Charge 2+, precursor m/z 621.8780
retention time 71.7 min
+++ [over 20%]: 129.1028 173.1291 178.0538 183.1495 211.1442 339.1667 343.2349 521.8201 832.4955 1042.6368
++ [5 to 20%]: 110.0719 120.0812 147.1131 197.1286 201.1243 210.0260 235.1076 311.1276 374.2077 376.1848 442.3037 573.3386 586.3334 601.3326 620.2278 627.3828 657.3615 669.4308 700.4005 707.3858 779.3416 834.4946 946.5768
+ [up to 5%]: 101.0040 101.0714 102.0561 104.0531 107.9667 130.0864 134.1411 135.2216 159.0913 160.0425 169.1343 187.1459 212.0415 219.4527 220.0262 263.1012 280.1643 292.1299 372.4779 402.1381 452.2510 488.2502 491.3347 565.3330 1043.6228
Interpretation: LSPIYNLVPVK
Match probability: 99%
Modified residues: none
Precursor mass error: +2.5 ppm
Backbone bonds with an ion: 7 of 10
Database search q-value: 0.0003
Measured neutral mass: 1241.741 Da
Order not shown by the fragments: P3-I4, N6-L7, P9-V10
Assigned peaks:
m/z 129.1028: y1-H2O
m/z 130.0864: y1-NH3
m/z 147.1131: y1
m/z 169.1343: int(VP-CO)
m/z 173.1291: a2
m/z 183.1495: int(PI-CO)
m/z 197.1286: int(VP)
m/z 201.1243: b2
m/z 211.1442: int(PI)
m/z 280.1643: b3-H2O
m/z 343.2349: y3
m/z 374.2077: int(PIY)
m/z 442.3037: y4
m/z 488.2502: int(PIYN)
m/z 521.8201: y9++
m/z 565.3330: y10++
m/z 601.3326: int(PIYNL)
m/z 669.4308: y6
m/z 700.4005: int(PIYNLV)
m/z 832.4955: y7
m/z 1042.6368: y9

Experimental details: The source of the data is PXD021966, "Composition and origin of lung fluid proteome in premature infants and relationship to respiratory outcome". Organism of origin: Homo sapiens. Experimental condition: material: tracheal aspirate; clinical group: intubated premature infant with lung injury. The protein sample was treated with trypsin for digestion. Acquisition details: instrument Q Exactive, fragmentation HCD.